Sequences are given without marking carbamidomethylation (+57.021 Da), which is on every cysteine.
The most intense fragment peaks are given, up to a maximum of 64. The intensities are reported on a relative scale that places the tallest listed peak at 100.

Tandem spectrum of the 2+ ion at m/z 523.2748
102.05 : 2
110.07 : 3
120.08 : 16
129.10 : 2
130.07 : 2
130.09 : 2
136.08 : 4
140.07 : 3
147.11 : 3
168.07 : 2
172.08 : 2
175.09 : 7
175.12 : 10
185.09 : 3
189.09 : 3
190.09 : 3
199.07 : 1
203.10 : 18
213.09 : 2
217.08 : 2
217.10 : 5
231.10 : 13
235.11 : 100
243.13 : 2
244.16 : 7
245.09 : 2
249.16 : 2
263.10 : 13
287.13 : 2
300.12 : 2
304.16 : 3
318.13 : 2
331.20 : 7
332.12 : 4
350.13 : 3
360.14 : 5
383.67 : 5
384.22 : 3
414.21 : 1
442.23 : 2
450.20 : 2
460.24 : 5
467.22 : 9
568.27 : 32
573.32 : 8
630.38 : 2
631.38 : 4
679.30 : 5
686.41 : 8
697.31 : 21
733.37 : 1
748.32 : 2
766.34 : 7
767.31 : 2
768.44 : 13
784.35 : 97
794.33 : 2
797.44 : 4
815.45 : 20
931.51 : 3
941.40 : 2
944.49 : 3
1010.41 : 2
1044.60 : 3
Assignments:
147.11  y1 +K
244.16  y2 +P
331.20  y3 +S
460.24  y4 +E
573.32  y5 +I
686.41  y6 +L
815.45  y7 +E
944.49  y8 +E
231.10  b2 +TE
360.14  b3 +E
129.10  y1-18
130.09  y1-17
442.23  y4-18
797.44  y7-18
213.09  b2-18
203.10  a2
102.05  immonium E
Candidate sequences:
#1 TEELIESPK, probability 99%
Modified residues: none
Formula: C45H76N10O18
Share of listed intensity explained: 21%
Bonds covered: 8 of 8
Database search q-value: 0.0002
Residues whose order the peaks leave open: none

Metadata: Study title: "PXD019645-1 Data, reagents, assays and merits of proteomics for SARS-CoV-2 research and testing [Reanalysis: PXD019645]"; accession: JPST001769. Proteins were subjected to digestion with trypsin. MS used: Orbitrap Fusion Lumos.